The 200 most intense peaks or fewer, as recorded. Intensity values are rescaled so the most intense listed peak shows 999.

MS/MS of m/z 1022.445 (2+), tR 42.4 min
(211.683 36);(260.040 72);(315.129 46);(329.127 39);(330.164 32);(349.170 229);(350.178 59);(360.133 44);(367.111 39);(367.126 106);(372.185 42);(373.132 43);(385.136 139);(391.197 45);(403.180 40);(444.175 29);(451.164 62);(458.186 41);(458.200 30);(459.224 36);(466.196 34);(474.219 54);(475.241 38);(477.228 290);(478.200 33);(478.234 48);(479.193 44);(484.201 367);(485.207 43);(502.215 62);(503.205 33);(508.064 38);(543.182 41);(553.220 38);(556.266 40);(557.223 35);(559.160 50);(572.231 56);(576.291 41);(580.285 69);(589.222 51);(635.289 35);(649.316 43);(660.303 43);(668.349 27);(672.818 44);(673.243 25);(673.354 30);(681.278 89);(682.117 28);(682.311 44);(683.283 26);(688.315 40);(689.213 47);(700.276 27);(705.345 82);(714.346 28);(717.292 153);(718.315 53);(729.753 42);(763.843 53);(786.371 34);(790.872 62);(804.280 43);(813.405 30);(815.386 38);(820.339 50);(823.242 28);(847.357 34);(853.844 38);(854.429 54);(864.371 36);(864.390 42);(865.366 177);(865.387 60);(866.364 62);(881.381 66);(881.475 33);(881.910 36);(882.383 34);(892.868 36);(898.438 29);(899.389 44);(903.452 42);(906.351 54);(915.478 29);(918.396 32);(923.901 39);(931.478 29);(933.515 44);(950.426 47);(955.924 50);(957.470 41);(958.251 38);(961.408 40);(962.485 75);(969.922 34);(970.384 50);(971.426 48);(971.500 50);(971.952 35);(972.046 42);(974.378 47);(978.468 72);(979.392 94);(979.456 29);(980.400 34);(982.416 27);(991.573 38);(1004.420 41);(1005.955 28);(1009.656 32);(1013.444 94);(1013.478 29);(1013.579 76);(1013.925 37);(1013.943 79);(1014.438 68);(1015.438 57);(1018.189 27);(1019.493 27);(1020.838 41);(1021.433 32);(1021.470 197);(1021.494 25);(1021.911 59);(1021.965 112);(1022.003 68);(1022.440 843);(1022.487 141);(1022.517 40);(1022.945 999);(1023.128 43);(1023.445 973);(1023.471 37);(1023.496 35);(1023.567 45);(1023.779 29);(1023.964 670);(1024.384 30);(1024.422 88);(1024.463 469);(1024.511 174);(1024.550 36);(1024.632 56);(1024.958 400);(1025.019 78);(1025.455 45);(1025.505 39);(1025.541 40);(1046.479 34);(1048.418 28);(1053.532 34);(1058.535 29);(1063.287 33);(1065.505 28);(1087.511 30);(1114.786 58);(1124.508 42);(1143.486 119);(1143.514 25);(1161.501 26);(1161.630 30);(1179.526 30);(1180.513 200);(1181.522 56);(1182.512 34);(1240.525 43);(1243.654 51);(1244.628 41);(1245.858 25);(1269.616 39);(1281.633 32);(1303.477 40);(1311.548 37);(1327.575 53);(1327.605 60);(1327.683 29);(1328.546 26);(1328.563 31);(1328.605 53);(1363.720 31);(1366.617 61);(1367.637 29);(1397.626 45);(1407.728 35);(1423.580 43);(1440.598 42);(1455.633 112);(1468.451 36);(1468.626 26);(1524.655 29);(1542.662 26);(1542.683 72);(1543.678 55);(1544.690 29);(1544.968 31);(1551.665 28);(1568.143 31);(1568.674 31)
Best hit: EGDTVSQFDSIC[Carbamidomethyl]EVQSDK - 99%
Elemental formula: C83H130N22O36S
Bond coverage: 11 of 17
Protein: Lipoamide acyltransferase component of branched-chain alpha-keto acid dehydrogenase complex, mitochondrial (DBT, P11182)
Protein positions: 88-105
Species: Homo sapiens
Stretches of unproven order: E1-V5, S16-K18
Labelled peaks:
349.170 → y(3)
385.136 → b(4)-H2O
403.180 → internal DTVS
459.224 → y(4)-H2O
474.219 → a(5)
477.228 → y(4)
478.234 → y(4) isotope
484.201 → b(5)-H2O
485.207 → b(5)-H2O isotope
502.215 → b(5)
576.291 → y(5)
688.315 → y(6)-NH3
700.276 → b(7)-NH3
705.345 → y(6)
717.292 → b(7)
847.357 → b(8)-NH3
864.390 → b(8)
865.366 → y(7)
866.364 → y(7) isotope
961.408 → b(9)-H2O
978.468 → y(8)
979.392 → b(9)
980.400 → b(9) isotope
1013.444 → precursor-H2O 2+
1013.925 → precursor-NH3 2+
1022.440 → precursor 2+
1022.945 → precursor 2+ isotope
1023.445 → precursor 2+ 2nd isotope
1048.418 → b(10)-H2O
1161.501 → b(11)-H2O
1179.526 → b(11)
1180.513 → y(10)
1181.522 → y(10) isotope
1327.575 → y(11)
1455.633 → y(12)
1524.655 → y(13)-H2O
1542.683 → y(13)
1543.678 → y(13) isotope
1544.690 → y(13) 2nd isotope

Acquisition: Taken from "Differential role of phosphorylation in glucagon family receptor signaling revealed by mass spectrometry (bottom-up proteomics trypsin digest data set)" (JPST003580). Sample species: Homo sapiens. The sample: strain: FreeStyle 293-F; material: cells; treatment: vehicle (DMSO); time: 10 min. Proteins were digested with trypsin.